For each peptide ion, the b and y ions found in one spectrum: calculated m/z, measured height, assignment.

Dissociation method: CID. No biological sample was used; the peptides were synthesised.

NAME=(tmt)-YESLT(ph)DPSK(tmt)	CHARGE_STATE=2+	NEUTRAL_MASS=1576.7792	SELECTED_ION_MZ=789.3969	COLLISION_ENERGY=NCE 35
Peak m/z|I|ion
376.276|9|y1
393.234|2|b1
463.308|2|y2
522.276|8|b2
560.361|100|y3
609.308|3|b3
675.387|24|y4
722.392|8|b4
856.401|3|y5
903.406|2|b5
1018.433|37|b6
1056.518|3|y7
1202.518|2|b8
//

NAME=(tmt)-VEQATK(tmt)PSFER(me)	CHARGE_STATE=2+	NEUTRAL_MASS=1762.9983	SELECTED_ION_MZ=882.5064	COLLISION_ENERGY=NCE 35
Peak m/z|I|ion
318.177|3|y2
329.239|59|b1
458.281|94|b2
465.246|4|y3
503.798|3|y6²⁺
552.278|4|y4
554.322|9|y7²⁺
558.345|27|b6²⁺
586.340|88|b3
589.840|14|y8²⁺
606.871|5|b7²⁺
649.330|100|y5
650.387|33|b8²⁺
653.869|70|y9²⁺
657.377|68|b4
718.391|55|y10²⁺
723.922|16|b9²⁺
758.425|47|b5
788.443|44|b10²⁺
1006.588|43|y6
1107.636|86|y7
1115.682|77|b6
1178.673|76|y8
1212.735|1|b7
1299.767|3|b8
1306.732|73|y9
1435.774|100|y10
1446.836|6|b9
1575.878|40|b10
//

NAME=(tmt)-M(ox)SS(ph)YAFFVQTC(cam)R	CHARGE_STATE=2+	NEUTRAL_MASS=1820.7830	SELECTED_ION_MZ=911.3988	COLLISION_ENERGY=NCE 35
Peak m/z|I|ion
335.150|9|y2
377.206|20|b1
436.197|18|y3
464.238|7|b2
564.256|46|y4
596.284|3|y9²⁺
631.236|7|b3
663.324|47|y5
723.300|80|y11²⁺
794.299|16|b4
810.393|71|y6
865.336|49|b5
957.461|68|y7
1012.405|35|b6
1028.498|34|y8
1159.473|19|b7
1191.562|100|y9
1258.542|32|b8
1358.560|7|y10
1386.600|11|b9
1445.592|14|y11
1487.648|1|b10
1647.679|4|b11
//

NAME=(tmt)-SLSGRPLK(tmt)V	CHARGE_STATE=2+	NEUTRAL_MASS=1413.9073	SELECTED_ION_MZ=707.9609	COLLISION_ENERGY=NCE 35
Peak m/z|I|ion
317.202|16|b1
430.286|12|b2
449.805|2|y6²⁺
470.793|1|b7²⁺
475.344|12|y2
493.321|4|y7²⁺
517.318|11|b3
549.863|6|y8²⁺
574.340|6|b4
588.428|3|y3
649.421|100|b8²⁺
685.481|92|y4
730.441|29|b5
827.494|1|b6
841.582|2|y5
898.604|10|y6
940.578|6|b7
985.636|17|y7
1098.720|13|y8
//

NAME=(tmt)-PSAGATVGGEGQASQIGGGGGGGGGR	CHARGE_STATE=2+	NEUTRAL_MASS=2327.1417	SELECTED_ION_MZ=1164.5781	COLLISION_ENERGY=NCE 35
Peak m/z|I|ion
403.205|6|y5
414.255|14|b2
460.226|6|y6
485.292|20|b3
508.747|3|y13²⁺
517.248|9|y7
542.314|20|b4
544.266|3|y14²⁺
574.269|9|y8
613.351|49|b5
631.291|14|y9
636.806|11|y16²⁺
688.312|46|y10
714.398|51|b6
758.348|6|y19²⁺
801.396|29|y11
807.883|46|y20²⁺
813.467|51|b7
858.406|11|y21²⁺
870.488|23|b8
922.436|6|y23²⁺
927.510|20|b9
929.455|14|y12
957.954|9|y24²⁺
1001.470|23|y25²⁺
1016.487|51|y13
1056.552|54|b10
1087.524|43|y14
1113.574|23|b11
1215.583|9|y15
1241.632|26|b12
1272.604|60|y16
1312.669|11|b13
1399.702|14|b14
1401.646|3|y17
1458.668|11|y18
1515.689|100|y19
1527.760|46|b15
1614.758|31|y20
1640.844|34|b16
1697.866|11|b17
1715.806|23|y21
1754.887|6|b18
1786.843|3|y22
1811.909|3|b19
1843.864|26|y23
1868.930|9|b20
1914.901|14|y24
1925.951|6|b21
//

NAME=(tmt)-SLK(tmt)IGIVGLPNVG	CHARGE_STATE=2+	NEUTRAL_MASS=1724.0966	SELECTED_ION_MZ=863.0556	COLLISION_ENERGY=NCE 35
Peak m/z|I|ion
386.203|9|y4
430.286|2|b2
499.287|3|y5
535.871|5|b6²⁺
556.309|1|y6
585.405|6|b7²⁺
613.915|16|b8²⁺
655.377|4|y7
670.458|31|b9²⁺
704.958|2|y12²⁺
718.984|7|b10²⁺
768.461|23|y8
776.005|37|b11²⁺
787.544|13|b3
825.483|100|y9
900.628|2|b4
938.567|3|y10
957.650|2|b5
1070.734|4|b6
1169.802|6|b7
1226.824|3|b8
1339.908|18|b9
//

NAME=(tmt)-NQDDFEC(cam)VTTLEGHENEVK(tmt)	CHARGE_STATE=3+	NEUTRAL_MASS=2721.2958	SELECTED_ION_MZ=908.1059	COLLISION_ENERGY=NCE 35
Peak m/z|I|ion
344.213|6|b1
376.276|35|y1
472.272|6|b2
475.344|38|y2
492.769|21|y6²⁺
521.280|23|y7²⁺
585.801|4|y8²⁺
587.299|39|b3
604.387|19|y3
642.343|13|y9²⁺
692.867|11|y10²⁺
702.326|100|b4
718.430|78|y4
743.391|16|y11²⁺
792.925|6|y12²⁺
847.472|79|y5
849.394|31|b5
872.940|13|y13²⁺
937.462|6|y14²⁺
938.423|23|b14²⁺
978.437|53|b6
984.531|32|y6
1002.944|42|b15²⁺
1010.996|36|y15²⁺
1041.553|84|y7
1059.965|33|b16²⁺
1068.510|31|y16²⁺
1124.487|52|b17²⁺
1126.023|14|y17²⁺
1138.467|28|b7
1170.595|49|y8
1174.021|37|b18²⁺
1190.052|2|y18²⁺
1237.536|34|b8
1283.679|48|y9
1338.583|15|b9
1384.727|9|y10
1439.631|7|b10
1485.775|11|y11
1552.715|8|b11
1681.758|22|b12
1738.779|18|b13
//

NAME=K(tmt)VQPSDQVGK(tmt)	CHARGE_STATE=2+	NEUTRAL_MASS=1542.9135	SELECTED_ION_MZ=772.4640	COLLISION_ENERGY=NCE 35
Peak m/z|I|ion
376.276|12|y1
433.297|12|y2
457.334|12|b2
544.301|100|y8²⁺
585.392|24|b3
660.424|35|y4
884.504|35|b6
959.536|41|y7
//